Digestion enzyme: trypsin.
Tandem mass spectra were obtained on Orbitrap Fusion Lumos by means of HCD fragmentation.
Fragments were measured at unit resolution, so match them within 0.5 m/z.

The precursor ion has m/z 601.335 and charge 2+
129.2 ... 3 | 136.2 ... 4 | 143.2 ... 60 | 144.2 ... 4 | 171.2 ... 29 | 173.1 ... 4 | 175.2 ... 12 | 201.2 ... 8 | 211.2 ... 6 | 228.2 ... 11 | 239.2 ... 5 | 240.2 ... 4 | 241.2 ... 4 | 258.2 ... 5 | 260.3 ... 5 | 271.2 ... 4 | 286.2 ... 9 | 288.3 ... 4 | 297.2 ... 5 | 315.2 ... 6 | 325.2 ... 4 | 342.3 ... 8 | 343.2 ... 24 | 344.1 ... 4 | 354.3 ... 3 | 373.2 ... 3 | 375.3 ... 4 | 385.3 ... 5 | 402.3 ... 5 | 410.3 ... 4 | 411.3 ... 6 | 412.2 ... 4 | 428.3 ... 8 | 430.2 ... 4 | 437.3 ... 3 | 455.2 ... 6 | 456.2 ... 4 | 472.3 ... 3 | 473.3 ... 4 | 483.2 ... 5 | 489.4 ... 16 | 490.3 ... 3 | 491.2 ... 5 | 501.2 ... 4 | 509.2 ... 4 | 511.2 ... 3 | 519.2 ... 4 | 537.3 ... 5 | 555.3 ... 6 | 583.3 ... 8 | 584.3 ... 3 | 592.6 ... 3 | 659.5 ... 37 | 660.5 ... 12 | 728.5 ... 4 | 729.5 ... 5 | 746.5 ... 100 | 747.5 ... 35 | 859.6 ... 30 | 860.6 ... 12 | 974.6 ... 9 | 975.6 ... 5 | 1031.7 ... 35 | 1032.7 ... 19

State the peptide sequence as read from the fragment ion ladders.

Converting the precursor at m/z 601.335 (2+) to neutral mass gives 1200.655 Da.

y fragments, read from the C-terminus, starting with one water and one proton (19.018):
y1 175.2: +156.2 = R
y2 288.3: +113.1 = L/I
y3 402.3: +114.0 = N
y4 489.4: +87.1 = S
y6 659.5: +170.1 = a gap that could be A + V, or G + L/I
y7 746.5: +87.0 = S
y8 859.6: +113.1 = L/I
y9 974.6: +115.0 = D
y10 1031.7: +57.1 = G
From the final y ion to the whole peptide (MH+): 170.0 = a gap that could be A + V, or G + L/I

We read the b series from the N-terminus, starting from a proton (1.007):
b2 171.2: +170.2 = a gap that could be A + V, or G + L/I
b3 228.2: +57.0 = G
b4 343.2: +115.0 = D

Result: [170.2]GDLS[170.1]SNLR, incomplete where a mass is shown. Each L may be isoleucine.

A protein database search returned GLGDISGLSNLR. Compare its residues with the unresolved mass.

GL accounts for the 170.2 gap (calc. 170.106).
GL accounts for the 170.1 gap (calc. 170.106).
The peptide's calculated mass is 1200.646 Da.

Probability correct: 99%
Peak assignments: 143.2 is a(2) | 171.2 is b(2) | 175.2 is y(1) | 228.2 is b(3) | 271.2 is y(2)-NH3 | 288.3 is y(2) | 315.2 is a(4) | 325.2 is b(4)-H2O | 343.2 is b(4) | 385.3 is y(3)-NH3 | 402.3 is y(3) | 428.3 is a(5) | 472.3 is y(4)-NH3 | 489.4 is y(4) | 490.3 is y(4)+i | 659.5 is y(6) | 660.5 is y(6)+i | 728.5 is y(7)-H2O | 729.5 is y(7)-NH3 | 746.5 is y(7) | 747.5 is y(7)+i | 859.6 is y(8) | 860.6 is y(8)+i | 974.6 is y(9) | 975.6 is y(9)+i | 1031.7 is y(10) | 1032.7 is y(10)+i